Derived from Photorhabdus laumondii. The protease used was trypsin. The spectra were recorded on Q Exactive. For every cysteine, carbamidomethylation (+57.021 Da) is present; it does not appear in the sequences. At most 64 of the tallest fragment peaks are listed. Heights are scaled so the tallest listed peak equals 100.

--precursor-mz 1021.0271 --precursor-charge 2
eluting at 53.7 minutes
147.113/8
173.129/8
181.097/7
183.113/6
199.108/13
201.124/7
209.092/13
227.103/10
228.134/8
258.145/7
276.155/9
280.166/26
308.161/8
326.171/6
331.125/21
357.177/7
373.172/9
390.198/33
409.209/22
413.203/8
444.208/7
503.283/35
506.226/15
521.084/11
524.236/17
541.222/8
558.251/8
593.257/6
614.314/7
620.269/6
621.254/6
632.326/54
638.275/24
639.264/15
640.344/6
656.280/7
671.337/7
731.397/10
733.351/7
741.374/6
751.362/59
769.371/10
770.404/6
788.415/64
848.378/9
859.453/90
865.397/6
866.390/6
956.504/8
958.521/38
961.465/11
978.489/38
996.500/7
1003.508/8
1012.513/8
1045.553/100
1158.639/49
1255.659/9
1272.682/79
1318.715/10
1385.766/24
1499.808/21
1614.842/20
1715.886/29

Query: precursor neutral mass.
Multiplying (m/z − 1.00728) by 2 gives a neutral mass of 2040.040 Da.

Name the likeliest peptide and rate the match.
EPVTDNLNLSVAGVELNEK
Confidence: 99%

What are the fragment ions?
147.113 -> y1; 173.129 -> int(VT-CO); 183.113 -> int(VT-H2O); 199.108 -> a2; 201.124 -> int(VT); 209.092 -> b2-H2O; 227.103 -> b2; 228.134 -> int(NL); 258.145 -> y2-H2O; 276.155 -> y2; 308.161 -> b3-H2O; 326.171 -> b3; 331.125 -> int(TDN); 357.177 -> int(ELN); 373.172 -> y3-NH3; 390.198 -> y3; 409.209 -> b4-H2O; 413.203 -> int(PVTD); 444.208 -> int(TDNL); 503.283 -> y4; 524.236 -> b5-H2O; 614.314 -> y5-H2O; 632.326 -> y5; 638.275 -> b6-H2O; 639.264 -> b6-NH3; 731.397 -> y6; 741.374 -> a7; 751.362 -> b7-H2O; 769.371 -> b7; 770.404 -> y7-H2O; 788.415 -> y7; 859.453 -> y8; 866.390 -> b8-NH3; 956.504 -> y18^2; 958.521 -> y9; 978.489 -> b9-H2O; 996.500 -> b9; 1012.513 -> precursor-NH3^2; 1045.553 -> y10; 1158.639 -> y11; 1255.659 -> y12-NH3; 1272.682 -> y12; 1385.766 -> y13; 1499.808 -> y14; 1614.842 -> y15; 1715.886 -> y16

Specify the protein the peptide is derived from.
Glutathione reductase (gorA, A0A6L9JL96), residues 264 to 282.

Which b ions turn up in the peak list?
b2, b3, b7 and b9.

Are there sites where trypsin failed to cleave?
Zero.

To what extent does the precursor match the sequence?
The calculated m/z is 1021.0260, so the error is +1.0 ppm.